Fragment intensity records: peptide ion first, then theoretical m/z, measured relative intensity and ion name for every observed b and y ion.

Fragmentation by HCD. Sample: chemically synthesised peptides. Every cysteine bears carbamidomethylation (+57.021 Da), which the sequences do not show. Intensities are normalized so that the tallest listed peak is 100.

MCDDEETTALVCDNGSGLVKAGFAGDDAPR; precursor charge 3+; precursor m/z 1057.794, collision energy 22
{272.172, 3} "y2"
{292.078, 35} "b2"
{343.209, 19} "y3"
{407.105, 14} "b3"
{458.236, 10} "y4"
{522.132, 20} "b4"
{552.775, 15} "y11++"
{602.309, 5} "y12++"
{630.284, 6} "y6"
{651.175, 15} "b5"
{658.852, 4} "y13++"
{687.362, 6} "y14++"
{701.321, 8} "y7"
{730.878, 4} "y15++"
{759.389, 6} "y16++"
{780.217, 20} "b6"
{816.410, 20} "y17++"
{848.390, 4} "y8"
{873.924, 15} "y18++"
{881.265, 15} "b7"
{905.411, 12} "y9"
{953.939, 100} "y19++"
{976.448, 16} "y10"
{982.313, 11} "b8"
{1003.473, 96} "y20++"
{1060.016, 82} "y21++"
{1095.534, 64} "y22++"
{1104.543, 7} "y11"
{1146.058, 50} "y23++"
{1166.434, 16} "b10"
{1196.582, 65} "y24++"
{1203.612, 4} "y12"
{1261.103, 36} "y25++"
{1265.502, 14} "b11"
{1325.624, 16} "y26++"
{1383.138, 15} "y27++"
{1440.651, 50} "y28++"
{1520.667, 6} "y29++"

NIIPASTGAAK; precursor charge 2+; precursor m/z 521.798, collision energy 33
{147.113, 3} "y1"
{218.150, 2} "y2"
{228.134, 60} "b2"
{289.187, 2} "y3"
{341.218, 13} "b3"
{346.208, 6} "y4"
{351.693, 19} "y8++"
{408.235, 2} "y9++"
{447.256, 7} "y5"
{464.777, 1} "y10++"
{534.288, 11} "y6"
{605.325, 8} "y7"
{702.378, 100} "y8"
{815.462, 23} "y9"
{825.446, 1} "b9"
{928.546, 1} "y10"

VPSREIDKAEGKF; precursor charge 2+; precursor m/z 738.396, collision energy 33
{197.128, 2} "b2"
{294.181, 12} "y2"
{351.203, 17} "y3"
{440.262, 3} "b4"
{463.259, 2} "b8++"
{480.245, 6} "y4"
{498.777, 4} "b9++"
{551.282, 5} "y5"
{563.299, 10} "b10++"
{569.304, 2} "b5"
{591.809, 10} "b11++"
{655.857, 100} "b12++"
{679.377, 12} "y6"
{682.388, 5} "b6"
{688.862, 10} "y12++"
{794.404, 1} "y7"
{797.415, 31} "b7"
{907.488, 1} "y8"
{925.510, 12} "b8"
{996.547, 12} "b9"
{1125.590, 18} "b10"
{1182.611, 8} "b11"

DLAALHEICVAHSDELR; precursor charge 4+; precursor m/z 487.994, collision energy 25
{175.119, 6} "y1"
{229.118, 16} "b2"
{288.203, 6} "y2"
{300.155, 2} "b3"
{378.685, 2} "y6++"
{489.233, 17} "y12+++"
{526.928, 8} "y13+++"
{532.273, 2} "y4"
{543.753, 3} "y9++"
{550.607, 17} "y14+++"
{574.286, 100} "y15+++"
{600.296, 4} "y10++"
{619.305, 8} "y5"
{664.817, 8} "y11++"
{733.346, 9} "y12++"
{756.363, 6} "y6"
{789.888, 3} "y13++"
{827.401, 3} "y7"
{863.462, 3} "b8"

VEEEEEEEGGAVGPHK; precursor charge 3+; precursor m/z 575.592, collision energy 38
{147.113, 84} "y1"
{229.118, 54} "b2"
{284.172, 41} "y2"
{381.224, 29} "y3"
{438.246, 92} "y4"
{537.314, 45} "y5"
{608.352, 23} "y6"
{665.373, 35} "y7"
{722.394, 100} "y8"
{851.437, 58} "y9"
{980.480, 46} "y10"

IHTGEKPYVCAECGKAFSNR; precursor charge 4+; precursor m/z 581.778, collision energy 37
{175.119, 16} "y1"
{251.150, 99} "b2"
{289.162, 4} "y2"
{352.198, 10} "b3"
{361.701, 5} "y6++"
{376.194, 30} "y3"
{382.208, 2} "b7++"
{390.212, 4} "y7++"
{409.219, 1} "b4"
{463.740, 2} "b8++"
{470.227, 19} "y8++"
{513.274, 4} "b9++"
{521.234, 2} "y13+++"
{523.262, 59} "y4"
{534.748, 7} "y9++"
{538.262, 6} "b5"
{553.585, 7} "y14+++"
{570.267, 17} "y10++"
{594.299, 100} "y5"
{596.284, 9} "y15+++"
{628.808, 2} "b11++"
{650.282, 48} "y11++"
{658.305, 4} "y17+++"
{666.357, 4} "b6"
{691.988, 10} "y18+++"
{693.330, 2} "b12++"
{699.816, 29} "y12++"
{722.394, 11} "y6"
{779.416, 31} "y7"
{781.348, 15} "y13++"
{829.874, 38} "y14++"
{893.922, 4} "y15++"
{939.447, 27} "y8"
{1068.489, 15} "y9"
{1139.526, 16} "y10"
{1299.557, 14} "y11"
{1398.625, 4} "y12"

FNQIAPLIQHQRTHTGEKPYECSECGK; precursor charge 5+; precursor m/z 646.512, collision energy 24
{147.113, 11} "y1"
{204.134, 6} "y2"
{262.119, 100} "b2"
{364.165, 6} "y3"
{390.177, 52} "b3"
{503.261, 11} "b4"
{565.218, 15} "y9++"
{574.298, 5} "b5"
{735.325, 17} "y18+++"
{778.011, 29} "y19+++"
{815.706, 13} "y20+++"
{853.401, 14} "y21+++"
{885.752, 60} "y22+++"
{909.431, 42} "y23+++"

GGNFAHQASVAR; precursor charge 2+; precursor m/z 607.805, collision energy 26
{115.050, 2} "b2"
{175.119, 20} "y1"
{229.093, 24} "b3"
{246.156, 11} "y2"
{345.224, 6} "y3"
{376.162, 16} "b4"
{384.709, 48} "y7++"
{420.228, 26} "y8++"
{432.257, 20} "y4"
{447.199, 11} "b5"
{493.762, 33} "y9++"
{503.294, 42} "y5"
{550.783, 34} "y10++"
{579.294, 13} "y11++"
{584.258, 34} "b6"
{631.352, 70} "y6"
{712.316, 18} "b7"
{768.411, 100} "y7"
{783.353, 12} "b8"
{839.448, 59} "y8"
{870.385, 5} "b9"
{986.517, 8} "y9"
{1040.491, 10} "b11"

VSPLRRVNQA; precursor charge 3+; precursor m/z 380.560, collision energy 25
{187.108, 9} "b2"
{218.114, 1} "y2"
{332.156, 1} "y3"
{355.227, 1} "b6++"
{372.217, 1} "y6++"
{428.759, 1} "y7++"
{461.783, 1} "b8++"
{477.286, 100} "y8++"
{520.802, 72} "y9++"
{587.326, 1} "y5"

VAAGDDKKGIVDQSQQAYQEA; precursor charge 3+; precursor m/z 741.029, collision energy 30
{171.113, 98} "b2"
{219.098, 33} "y2"
{242.150, 21} "b3"
{299.171, 6} "b4"
{347.156, 39} "y3"
{414.198, 14} "b5"
{478.264, 1} "b10++"
{510.219, 8} "y4"
{527.798, 3} "b11++"
{529.225, 13} "b6"
{581.257, 2} "y5"
{585.312, 7} "b12++"
{649.341, 6} "b13++"
{657.320, 8} "b7"
{692.857, 9} "b14++"
{709.315, 2} "y6"
{756.886, 35} "b15++"
{785.415, 12} "b8"
{820.916, 53} "b16++"
{842.437, 21} "b9"
{856.434, 100} "b17++"
{937.966, 31} "b18++"
{955.521, 10} "b10"
{1001.995, 21} "b19++"
{1025.987, 8} "y19++"
{1054.589, 9} "b11"
{1061.506, 4} "y20++"
{1066.516, 3} "b20++"
{1169.616, 8} "b12"
{1297.675, 5} "b13"
{1384.707, 2} "b14"

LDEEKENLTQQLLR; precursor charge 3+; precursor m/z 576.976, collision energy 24
{175.119, 12} "y1"
{229.118, 53} "b2"
{265.176, 2} "y4++"
{288.203, 14} "y2"
{329.206, 9} "y5++"
{358.161, 7} "b3"
{372.674, 1} "b6++"
{379.730, 19} "y6++"
{401.287, 22} "y3"
{429.696, 8} "b7++"
{436.272, 3} "y7++"
{486.238, 12} "b8++"
{487.203, 7} "b4"
{493.293, 1} "y8++"
{529.346, 55} "y4"
{536.761, 21} "b9++"
{557.814, 1} "y9++"
{600.791, 6} "b10++"
{615.298, 1} "b5"
{621.862, 13} "y10++"
{657.404, 75} "y5"
{664.820, 8} "b11++"
{686.383, 21} "y11++"
{721.362, 3} "b12++"
{744.341, 2} "b6"
{750.904, 89} "y12++"
{758.452, 41} "y6"
{777.904, 1} "b13++"
{808.418, 100} "y13++"
{858.384, 19} "b7"
{871.536, 3} "y7"
{971.468, 17} "b8"
{985.579, 2} "y8"
{1072.516, 5} "b9"
{1114.621, 2} "y9"
{1200.574, 1} "b10"
{1242.716, 1} "y10"
{1328.633, 1} "b11"
{1441.717, 1} "b12"

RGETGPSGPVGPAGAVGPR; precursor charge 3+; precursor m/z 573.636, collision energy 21
{175.119, 3} "y1"
{329.193, 6} "y3"
{362.709, 74} "y8++"
{371.678, 4} "b8++"
{391.219, 23} "y9++"
{420.204, 14} "b9++"
{428.262, 5} "y4"
{469.738, 13} "b10++"
{489.280, 15} "y11++"
{498.249, 58} "b11++"
{501.242, 7} "b5"
{517.791, 6} "y12++"
{546.775, 4} "b12++"
{556.320, 14} "y6"
{582.294, 7} "b13++"
{609.833, 10} "y14++"
{610.805, 2} "b14++"
{627.357, 6} "y7"
{646.323, 7} "b15++"
{685.326, 7} "b7"
{724.410, 100} "y8"
{742.348, 23} "b8"
{781.432, 24} "y9"
{938.469, 12} "b10"
{995.490, 25} "b11"

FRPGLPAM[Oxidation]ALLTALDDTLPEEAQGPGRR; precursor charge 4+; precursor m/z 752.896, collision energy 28
{130.085, 2} "y3+++"
{175.119, 15} "y1"
{304.177, 7} "b2"
{370.216, 6} "b7++"
{443.734, 35} "b8++"
{479.252, 51} "b9++"
{535.794, 24} "b10++"
{548.778, 8} "y10++"
{571.335, 17} "b5"
{592.336, 9} "b11++"
{605.320, 5} "y11++"
{642.860, 7} "b12++"
{655.844, 26} "y12++"
{670.374, 3} "y6"
{708.375, 8} "y20+++"
{713.358, 31} "y13++"
{739.425, 14} "b7"
{741.411, 7} "y7"
{757.386, 6} "y21+++"
{770.871, 44} "y14++"
{813.416, 5} "y23+++"
{827.413, 64} "y15++"
{849.948, 5} "b16++"
{862.932, 56} "y16++"
{870.454, 4} "y8"
{886.460, 9} "b8"
{902.469, 13} "y26+++"
{913.456, 100} "y17++"
{957.497, 30} "b9"
{969.998, 70} "y18++"
{999.497, 4} "y9"
{1026.540, 9} "y19++"
{1062.058, 11} "y20++"
{1070.582, 17} "b10"
{1135.576, 6} "y21++"
{1183.666, 4} "b11"

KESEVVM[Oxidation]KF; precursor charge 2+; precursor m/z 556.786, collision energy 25
{166.086, 18} "y1"
{258.145, 13} "b2"
{294.181, 47} "y2"
{336.682, 3} "b6++"
{345.177, 4} "b3"
{410.199, 8} "b7++"
{441.217, 34} "y3"
{474.247, 29} "b8++"
{540.285, 25} "y4"
{573.288, 33} "b5"
{639.353, 18} "y5"
{672.356, 59} "b6"
{768.396, 9} "y6"
{819.392, 100} "b7"
{855.428, 74} "y7"
{947.487, 20} "b8"
{984.471, 77} "y8"